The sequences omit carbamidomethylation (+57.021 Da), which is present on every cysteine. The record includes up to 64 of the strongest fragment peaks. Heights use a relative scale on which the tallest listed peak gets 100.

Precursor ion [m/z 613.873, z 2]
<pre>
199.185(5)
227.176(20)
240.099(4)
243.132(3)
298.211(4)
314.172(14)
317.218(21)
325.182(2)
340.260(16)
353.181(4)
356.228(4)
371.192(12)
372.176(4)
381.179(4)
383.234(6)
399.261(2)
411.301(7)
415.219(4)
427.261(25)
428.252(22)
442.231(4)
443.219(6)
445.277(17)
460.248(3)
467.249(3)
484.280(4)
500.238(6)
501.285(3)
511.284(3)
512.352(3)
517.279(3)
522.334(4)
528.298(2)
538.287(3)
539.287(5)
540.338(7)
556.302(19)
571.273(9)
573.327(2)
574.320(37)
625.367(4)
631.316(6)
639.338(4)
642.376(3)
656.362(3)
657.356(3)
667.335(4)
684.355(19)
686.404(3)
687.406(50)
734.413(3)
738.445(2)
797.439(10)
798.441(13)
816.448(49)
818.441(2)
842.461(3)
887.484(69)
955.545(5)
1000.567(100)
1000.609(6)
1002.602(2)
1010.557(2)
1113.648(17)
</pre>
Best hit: no reliable match

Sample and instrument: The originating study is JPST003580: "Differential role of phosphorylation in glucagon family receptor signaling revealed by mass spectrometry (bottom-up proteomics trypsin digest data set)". Source organism: Homo sapiens. Recorded for this sample: strain: FreeStyle 293-F; material: cells; treatment: vehicle (DMSO); time: 10 min. The peptides result from digestion with trypsin.